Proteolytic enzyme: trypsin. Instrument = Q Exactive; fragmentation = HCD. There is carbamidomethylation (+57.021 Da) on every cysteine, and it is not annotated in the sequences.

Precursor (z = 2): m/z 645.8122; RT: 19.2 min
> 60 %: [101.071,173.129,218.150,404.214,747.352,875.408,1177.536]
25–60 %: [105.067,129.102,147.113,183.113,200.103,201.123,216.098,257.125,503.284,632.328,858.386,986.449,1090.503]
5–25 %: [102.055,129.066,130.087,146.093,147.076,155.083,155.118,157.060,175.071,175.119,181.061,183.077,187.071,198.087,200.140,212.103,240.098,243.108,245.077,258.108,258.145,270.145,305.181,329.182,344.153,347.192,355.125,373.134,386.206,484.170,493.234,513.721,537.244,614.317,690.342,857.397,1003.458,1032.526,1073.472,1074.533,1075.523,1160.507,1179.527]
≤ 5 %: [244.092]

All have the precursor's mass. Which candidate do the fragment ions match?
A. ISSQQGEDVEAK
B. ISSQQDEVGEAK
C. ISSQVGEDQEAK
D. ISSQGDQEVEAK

(B)
b and y ions that find a matching peak: 11 for A, 13 for B, 9 for C and 9 for D.

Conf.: 0.99
Annotated peaks:
404.214 → y4
101.071 → immonium Q
218.150 → y2
173.129 → a2
747.352 → y7
875.408 → y8
1177.536 → y11
201.123 → b2
1090.503 → y10
503.284 → y5
216.098 → int. SQ
129.102 → y1-H2O
858.386 → y8-NH3
632.328 → y6
147.113 → y1
257.125 → int. QQ
986.449 → y9-NH3
183.113 → b2-H2O
130.087 → y1-NH3
857.397 → y8-H2O
1003.458 → y9
270.145 → b3-H2O
493.234 → y9-H2O(2+)
329.182 → y3-H2O
102.055 → immonium E
240.098 → int. GEA-H2O
198.087 → int. SQ-H2O
245.077 → int. DE
537.244 → y10-NH3(2+)
355.125 → int. QDE-H2O
1073.472 → b10
187.071 → int. GE
175.071 → int. SS
258.108 → int. GEA
373.134 → int. QDE
147.076 → int. SS-CO
347.192 → y3
614.317 → y6-H2O
1160.507 → y11-NH3
200.140 → y2-H2O
157.060 → int. SS-H2O
386.206 → y4-H2O
244.092 → int. QD